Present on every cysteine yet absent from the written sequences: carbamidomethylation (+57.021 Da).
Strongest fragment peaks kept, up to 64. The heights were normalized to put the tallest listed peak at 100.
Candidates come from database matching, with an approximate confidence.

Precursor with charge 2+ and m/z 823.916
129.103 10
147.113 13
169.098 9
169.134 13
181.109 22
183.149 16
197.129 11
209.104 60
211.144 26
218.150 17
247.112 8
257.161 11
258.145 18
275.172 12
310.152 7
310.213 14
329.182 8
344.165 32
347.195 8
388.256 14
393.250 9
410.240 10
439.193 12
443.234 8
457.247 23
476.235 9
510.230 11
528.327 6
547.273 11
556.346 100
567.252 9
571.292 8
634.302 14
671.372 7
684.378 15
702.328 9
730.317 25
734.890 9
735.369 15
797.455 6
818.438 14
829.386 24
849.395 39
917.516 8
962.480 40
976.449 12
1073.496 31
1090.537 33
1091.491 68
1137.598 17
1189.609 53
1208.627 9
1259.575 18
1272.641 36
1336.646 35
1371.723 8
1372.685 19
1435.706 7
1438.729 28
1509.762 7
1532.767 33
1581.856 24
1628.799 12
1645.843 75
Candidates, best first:
#1 HATEAGYVFDPALQK, probability 99%
PTMs: none
Theoretical neutral mass: 1645.8100 Da
Share of listed intensity explained: 42%
Bonds covered: 13 of 14
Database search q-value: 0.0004
Residues whose order the peaks leave open: P11-A12
Fragment matches: {"129.103": "y(1)-H2O", "147.113": "y(1)", "181.109": "a(2)", "209.104": "b(2)", "257.161": "y(2)-H2O", "258.145": "y(2)-NH3", "275.172": "y(2)", "310.152": "b(3)", "388.256": "y(3)", "410.240": "int(PALQ)", "439.193": "b(4)", "510.230": "b(5)", "556.346": "y(5)", "567.252": "b(6)", "671.372": "y(6)", "730.317": "b(7)", "818.438": "y(7)", "829.386": "b(8)", "917.516": "y(8)", "976.449": "b(9)", "1091.491": "b(10)", "1137.598": "y(10)", "1208.627": "y(11)", "1259.575": "b(12)", "1438.729": "y(13)", "1509.762": "y(14)"}

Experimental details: Species in the dataset: Spodoptera frugiperda and Trichoplusia ni. Conditions of this sample: strain: High Five; material: cells; extract: tryptic peptides, high pH reversed-phase prefractionated; method: MaxQuant Andromeda peak list, HCD FTMS. Digestion of the proteins employed trypsin. Processing: isotope clusters collapsed and converted to charge 1; other peaks left as measured.